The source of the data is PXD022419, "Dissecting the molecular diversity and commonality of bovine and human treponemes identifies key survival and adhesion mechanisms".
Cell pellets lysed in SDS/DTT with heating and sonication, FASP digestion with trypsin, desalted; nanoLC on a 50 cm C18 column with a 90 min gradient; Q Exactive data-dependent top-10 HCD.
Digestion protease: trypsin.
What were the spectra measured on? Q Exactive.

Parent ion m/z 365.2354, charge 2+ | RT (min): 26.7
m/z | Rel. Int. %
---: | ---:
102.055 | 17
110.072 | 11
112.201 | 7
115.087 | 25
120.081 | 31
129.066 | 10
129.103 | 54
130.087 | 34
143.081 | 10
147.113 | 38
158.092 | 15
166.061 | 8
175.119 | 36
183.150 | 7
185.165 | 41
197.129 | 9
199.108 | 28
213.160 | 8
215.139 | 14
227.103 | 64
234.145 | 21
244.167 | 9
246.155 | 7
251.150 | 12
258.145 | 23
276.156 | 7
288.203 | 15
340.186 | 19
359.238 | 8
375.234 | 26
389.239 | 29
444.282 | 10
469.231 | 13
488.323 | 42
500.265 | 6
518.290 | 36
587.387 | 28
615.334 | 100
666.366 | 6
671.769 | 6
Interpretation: AAVLISR, highly likely
Molecular formula: C32H60N10O9; Share of listed intensity explained: 20%; Cleavages seen: 4 of 6; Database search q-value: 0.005; Protein: Uncharacterized protein (TPE_0441, S5ZK42); Protein positions: 302-308; Neutral mass: 728.456 Da; Order taken from the database: I5-S6
Fragment ions: [(175.119, "y1 +R"), (375.234, "y3 +IS"), (488.323, "y4 +L"), (587.387, "y5 +V"), (143.081, "b2 +AA"), (158.092, "y1-NH3"), (115.087, "a2")]